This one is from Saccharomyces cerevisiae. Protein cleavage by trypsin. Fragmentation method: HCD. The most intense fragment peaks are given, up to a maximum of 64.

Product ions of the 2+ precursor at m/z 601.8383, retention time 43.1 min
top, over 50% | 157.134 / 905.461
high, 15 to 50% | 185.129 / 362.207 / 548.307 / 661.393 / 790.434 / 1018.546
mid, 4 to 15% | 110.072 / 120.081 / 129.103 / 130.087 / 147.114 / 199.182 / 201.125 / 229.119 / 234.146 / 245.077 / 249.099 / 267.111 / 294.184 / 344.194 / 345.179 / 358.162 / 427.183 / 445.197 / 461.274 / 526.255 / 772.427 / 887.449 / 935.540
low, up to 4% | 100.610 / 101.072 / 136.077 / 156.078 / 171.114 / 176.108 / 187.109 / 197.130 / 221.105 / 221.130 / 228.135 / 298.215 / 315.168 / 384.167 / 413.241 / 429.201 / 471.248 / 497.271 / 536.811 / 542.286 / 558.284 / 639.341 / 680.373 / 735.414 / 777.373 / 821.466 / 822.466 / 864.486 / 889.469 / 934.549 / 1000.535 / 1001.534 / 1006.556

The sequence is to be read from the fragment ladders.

Precursor (2+) at m/z 601.8383: neutral mass 1201.662 Da.

y ladder, read from the C-terminal end, beginning with water plus a proton (19.018):
y1 147.114: +128.096 = K
y2 234.146: +87.032 = S
y3 362.207: +128.061 = Q
y4 461.274: +99.067 = V
y5 548.307: +87.033 = S
y6 661.393: +113.086 = L/I
y7 790.434: +129.041 = E
y8 905.461: +115.027 = D
y9 1018.546: +113.085 = L/I
Remainder from the last y ion to MH+: 184.12 = a mass that would fit A + L/I

The b ladder begins at 1.007 (a proton) and is read from the N-terminus:
b2 185.129: +184.122 = a mass that would fit A + L/I
b3 298.215: +113.086 = L/I
b4 413.241: +115.026 = D
b5 542.286: +129.045 = E

Combined: {184.122}LDELSVQSK. These steps give only the mass of each gap. Read L as L or I.

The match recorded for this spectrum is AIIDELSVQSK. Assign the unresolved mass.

184.122 Da is AI, whose residues add up to 184.121.
Total: 1201.655 Da calculated, 1201.662 Da from the precursor.

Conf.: very high, 99%
Marked peaks:
ion	m/z
y1 +K	147.114
y2 +S	234.146
y3 +Q	362.207
y4 +V	461.274
y5 +S	548.307
y6 +L	661.393
y7 +E	790.434
y8 +D	905.461
y9 +I	1018.546
b2 +AI	185.129
b3 +I	298.215
b4 +D	413.241
b5 +E	542.286
y1-H2O	129.103
y1-NH3	130.087
y3-H2O	344.194
y3-NH3	345.179
y7-H2O	772.427
y8-H2O	887.449
y9-H2O	1000.535
a2	157.134
SV internal	187.109
LS internal	201.125
VQ internal	228.135
ID internal	229.119
DE internal	245.077
SVQ internal	315.168
IDE internal	358.162
DELS internal	445.197
IIDE internal	471.248
imm(Q)	101.072
y9-H2O isotope	1001.534